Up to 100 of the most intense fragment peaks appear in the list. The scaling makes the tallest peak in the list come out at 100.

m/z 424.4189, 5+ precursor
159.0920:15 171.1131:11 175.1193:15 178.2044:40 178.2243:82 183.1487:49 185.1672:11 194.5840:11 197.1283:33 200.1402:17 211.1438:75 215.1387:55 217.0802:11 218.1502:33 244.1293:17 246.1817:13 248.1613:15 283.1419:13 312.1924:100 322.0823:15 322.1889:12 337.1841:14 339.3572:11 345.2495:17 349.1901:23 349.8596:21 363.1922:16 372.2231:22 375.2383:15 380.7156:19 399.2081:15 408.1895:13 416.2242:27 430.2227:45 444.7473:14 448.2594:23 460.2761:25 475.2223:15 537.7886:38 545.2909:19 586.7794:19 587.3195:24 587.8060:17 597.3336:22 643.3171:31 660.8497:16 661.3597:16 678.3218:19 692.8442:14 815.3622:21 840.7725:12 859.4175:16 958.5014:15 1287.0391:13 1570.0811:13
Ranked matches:
  QLYSK(+114.04)VINDKHDDVMAK 0.98
Mods: a diglycine remnant of ubiquitin on K5 | Calculated monoisotopic mass: 2117.0575 Da | Precursor mass error: +0.3 ppm | Share of listed intensity explained: 17% | Bonds covered: 8 of 16 | Neutral mass: 2117.058 Da
Peak labels: [(218.1502, "y2+"), (643.3171, "y11++"), (448.2594, "y4+"), (349.1901, "y3+"), (815.3622, "y7+"), (586.7794, "y10++"), (678.3218, "y6+"), (200.1402, "y2-H2O+"), (475.2223, "b4-NH3+"), (692.8442, "y12++"), (408.1895, "y7++")]

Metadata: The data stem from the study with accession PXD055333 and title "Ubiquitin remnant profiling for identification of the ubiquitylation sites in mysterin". The biological source of the sample is Homo sapiens. Enzyme used for proteolysis: trypsin. Measured on Orbitrap Fusion Lumos (HCD).